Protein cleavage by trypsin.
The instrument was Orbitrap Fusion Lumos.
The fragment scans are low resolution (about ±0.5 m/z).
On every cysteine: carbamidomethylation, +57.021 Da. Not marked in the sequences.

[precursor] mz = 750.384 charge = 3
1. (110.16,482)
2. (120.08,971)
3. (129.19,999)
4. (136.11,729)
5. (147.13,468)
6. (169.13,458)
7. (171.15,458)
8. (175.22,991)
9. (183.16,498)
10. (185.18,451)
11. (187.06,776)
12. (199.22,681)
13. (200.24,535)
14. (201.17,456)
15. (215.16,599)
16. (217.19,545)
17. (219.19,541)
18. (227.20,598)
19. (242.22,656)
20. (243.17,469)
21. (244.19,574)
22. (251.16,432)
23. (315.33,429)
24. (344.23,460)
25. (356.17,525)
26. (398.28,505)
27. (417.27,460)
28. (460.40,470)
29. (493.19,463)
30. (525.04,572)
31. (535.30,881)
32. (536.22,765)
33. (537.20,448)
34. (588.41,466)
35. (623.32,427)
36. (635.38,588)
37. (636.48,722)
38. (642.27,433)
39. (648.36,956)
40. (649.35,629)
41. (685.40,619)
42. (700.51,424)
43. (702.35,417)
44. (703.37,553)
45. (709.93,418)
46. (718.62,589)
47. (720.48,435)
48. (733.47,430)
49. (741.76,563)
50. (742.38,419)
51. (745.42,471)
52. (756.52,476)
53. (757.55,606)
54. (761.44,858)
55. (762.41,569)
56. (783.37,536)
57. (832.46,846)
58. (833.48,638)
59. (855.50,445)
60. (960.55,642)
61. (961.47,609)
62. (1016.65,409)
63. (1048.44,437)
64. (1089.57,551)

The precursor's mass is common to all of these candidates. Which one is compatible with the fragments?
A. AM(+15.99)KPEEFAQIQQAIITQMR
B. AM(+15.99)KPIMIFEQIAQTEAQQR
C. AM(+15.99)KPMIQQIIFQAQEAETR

It's A: AM(+15.99)KPEEFAQIQQAIITQMR.

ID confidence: 0.99
Interpreted peaks:
immonium F 120.08
y1 175.22
b2 219.19
b9++ 525.04
y4 535.30
y5 648.36
b6 702.35
y6 761.44
y7 832.46
y8 960.55
b9 1048.44
y18++ 1089.57